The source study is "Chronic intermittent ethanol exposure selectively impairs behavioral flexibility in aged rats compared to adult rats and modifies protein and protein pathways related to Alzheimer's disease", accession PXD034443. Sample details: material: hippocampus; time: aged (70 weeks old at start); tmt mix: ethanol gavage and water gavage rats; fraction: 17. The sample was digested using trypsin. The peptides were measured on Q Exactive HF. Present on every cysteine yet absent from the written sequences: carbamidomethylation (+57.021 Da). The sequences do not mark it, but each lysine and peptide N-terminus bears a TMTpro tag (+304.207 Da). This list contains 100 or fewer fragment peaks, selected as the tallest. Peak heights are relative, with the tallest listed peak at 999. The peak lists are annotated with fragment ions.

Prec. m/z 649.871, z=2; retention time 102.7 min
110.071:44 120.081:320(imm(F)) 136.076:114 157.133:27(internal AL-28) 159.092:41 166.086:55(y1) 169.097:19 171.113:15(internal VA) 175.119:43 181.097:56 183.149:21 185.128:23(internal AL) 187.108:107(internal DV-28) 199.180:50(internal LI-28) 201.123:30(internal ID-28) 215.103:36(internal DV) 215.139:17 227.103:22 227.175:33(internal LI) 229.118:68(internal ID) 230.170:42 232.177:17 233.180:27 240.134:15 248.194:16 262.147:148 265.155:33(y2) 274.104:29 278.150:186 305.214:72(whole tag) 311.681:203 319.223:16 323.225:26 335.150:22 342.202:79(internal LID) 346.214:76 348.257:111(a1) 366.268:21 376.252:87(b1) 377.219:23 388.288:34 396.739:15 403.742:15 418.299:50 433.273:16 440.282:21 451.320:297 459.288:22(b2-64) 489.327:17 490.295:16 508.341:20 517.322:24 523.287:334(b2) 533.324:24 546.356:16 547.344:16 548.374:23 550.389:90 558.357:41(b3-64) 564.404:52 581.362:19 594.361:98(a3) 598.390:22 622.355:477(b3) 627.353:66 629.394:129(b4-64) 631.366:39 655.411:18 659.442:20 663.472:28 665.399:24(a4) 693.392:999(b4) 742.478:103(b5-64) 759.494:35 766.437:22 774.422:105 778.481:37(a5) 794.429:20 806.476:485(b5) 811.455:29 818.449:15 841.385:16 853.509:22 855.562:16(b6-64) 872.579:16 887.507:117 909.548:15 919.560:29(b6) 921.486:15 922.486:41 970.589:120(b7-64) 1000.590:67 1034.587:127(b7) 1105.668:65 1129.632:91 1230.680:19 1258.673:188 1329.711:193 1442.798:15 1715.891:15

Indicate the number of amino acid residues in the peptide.
Number of residues: 9.

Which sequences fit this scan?
AM[Oxidation]VALIDVF (0.99)

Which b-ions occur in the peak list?
b1, b2, b3, b4, b5, b6 and b7.

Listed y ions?
y1 and y2.

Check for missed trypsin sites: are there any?
Missed sites: 0.